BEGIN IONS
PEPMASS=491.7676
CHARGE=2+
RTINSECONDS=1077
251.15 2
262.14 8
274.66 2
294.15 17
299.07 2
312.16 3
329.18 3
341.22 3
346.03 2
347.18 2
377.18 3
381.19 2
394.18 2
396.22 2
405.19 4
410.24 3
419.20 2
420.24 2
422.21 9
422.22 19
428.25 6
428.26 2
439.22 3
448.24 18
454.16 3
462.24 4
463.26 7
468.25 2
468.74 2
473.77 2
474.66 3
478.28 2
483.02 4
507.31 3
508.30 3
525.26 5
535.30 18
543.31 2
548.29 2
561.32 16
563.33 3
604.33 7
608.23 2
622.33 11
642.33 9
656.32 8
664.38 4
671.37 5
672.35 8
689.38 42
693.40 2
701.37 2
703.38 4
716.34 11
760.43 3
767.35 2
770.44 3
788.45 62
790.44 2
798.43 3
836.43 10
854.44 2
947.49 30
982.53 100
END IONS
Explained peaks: y2 at 262.14; b3 at 294.15; int(QIS) at 329.18; int(VQI) at 341.22; b4-17 at 405.19; b4 at 422.22; int(VQIS) at 428.25; y4 at 448.24; y8^2 at 463.26; int(HVQI) at 478.28; b5 at 535.30; y5-18 at 543.31; y5 at 561.32; b6 at 622.33; y6-18 at 671.37; y6-17 at 672.35; y6 at 689.38; b7-18 at 703.38; y7-18 at 770.44; y7 at 788.45; b8 at 836.43; precursor at 982.53
Best candidate: GHVQISVDK, secure
Modifications: none
Molecular formula: C42H71N13O14
Calculated monoisotopic mass: 981.5243 Da
Cleavages seen: 8 of 8
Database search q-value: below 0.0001
Protein match: Peptidase, M14 family (CCNA_00313, A0A0H3C5L8)
Organism: Caulobacter vibrioides
Peptide ends: one end was not made by the enzyme

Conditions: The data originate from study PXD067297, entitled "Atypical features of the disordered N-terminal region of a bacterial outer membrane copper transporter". Sample species: Caulobacter vibrioides NA1000. Sample conditions: strain: NA1000; medium: PYE. The digestion used trypsin. MS/MS acquired on timsTOF Pro.